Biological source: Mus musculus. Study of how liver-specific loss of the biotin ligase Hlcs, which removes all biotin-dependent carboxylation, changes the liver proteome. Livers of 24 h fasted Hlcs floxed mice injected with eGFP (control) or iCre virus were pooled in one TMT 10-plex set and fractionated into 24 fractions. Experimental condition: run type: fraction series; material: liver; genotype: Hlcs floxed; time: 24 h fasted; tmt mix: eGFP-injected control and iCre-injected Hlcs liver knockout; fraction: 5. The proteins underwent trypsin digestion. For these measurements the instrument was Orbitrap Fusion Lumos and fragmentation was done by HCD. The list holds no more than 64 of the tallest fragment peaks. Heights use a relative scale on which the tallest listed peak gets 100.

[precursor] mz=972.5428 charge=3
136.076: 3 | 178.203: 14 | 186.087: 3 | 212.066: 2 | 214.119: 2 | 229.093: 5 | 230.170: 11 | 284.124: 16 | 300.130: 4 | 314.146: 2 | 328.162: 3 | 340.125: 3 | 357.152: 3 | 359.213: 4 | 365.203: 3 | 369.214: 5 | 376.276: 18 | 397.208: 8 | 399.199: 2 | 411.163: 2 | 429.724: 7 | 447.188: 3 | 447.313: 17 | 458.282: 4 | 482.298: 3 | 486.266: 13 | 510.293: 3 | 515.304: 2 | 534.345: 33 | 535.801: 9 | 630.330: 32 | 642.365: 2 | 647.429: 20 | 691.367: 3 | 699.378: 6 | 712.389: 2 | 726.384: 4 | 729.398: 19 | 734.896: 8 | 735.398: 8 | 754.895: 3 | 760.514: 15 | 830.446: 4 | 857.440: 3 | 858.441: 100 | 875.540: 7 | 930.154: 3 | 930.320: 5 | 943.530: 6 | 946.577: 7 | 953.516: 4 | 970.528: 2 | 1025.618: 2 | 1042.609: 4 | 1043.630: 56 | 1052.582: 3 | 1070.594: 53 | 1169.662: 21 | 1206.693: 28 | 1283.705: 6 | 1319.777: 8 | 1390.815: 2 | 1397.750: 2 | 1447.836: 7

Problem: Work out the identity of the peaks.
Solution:
376.276 → y1 +K[TMT6plex]
447.313 → y2 +A
534.345 → y3 +S
647.429 → y4 +L
760.514 → y5 +L
875.540 → y6 +D
946.577 → y7 +A
1043.630 → y8 +P
1206.693 → y9 +Y
1319.777 → y10 +I
1390.815 → y11 +A
1447.836 → y12 +G
359.213 → b1 +[TMT6plex]-E
458.282 → b2 +V
515.304 → b3 +G
630.330 → b4 +D
729.398 → b5 +V
858.441 → b6 +E
1070.594 → b8 +IV
1169.662 → b9 +V
1283.705 → b10 +N
1397.750 → b11 +N
1025.618 → y8-H2O
953.516 → b7-H2O
1052.582 → b8-H2O
830.446 → a6
186.087 → internal NA
214.119 → internal VN
229.093 → internal NN
284.124 → internal PAD
300.130 → internal NNA
314.146 → internal NAGA
328.162 → internal VNN
357.152 → internal NNAG
397.208 → internal PADL
399.199 → internal VNNA
447.188 → internal YPAD
510.293 → internal PADLL
136.076 → immonium Y
230.170 → tag ion

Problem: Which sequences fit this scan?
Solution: [TMT6plex]-EVGDVEIVVNNAGAIYPADLLSAK[TMT6plex]
Estimated confidence: firm

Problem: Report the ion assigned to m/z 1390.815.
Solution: Identity of m/z 1390.815: y11 - the last 11 residues (AIYPADLLSAK), charge 1+.

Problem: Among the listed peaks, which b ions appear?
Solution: b1, b2, b3, b4, b5, b6, b8, b9, b10 and b11.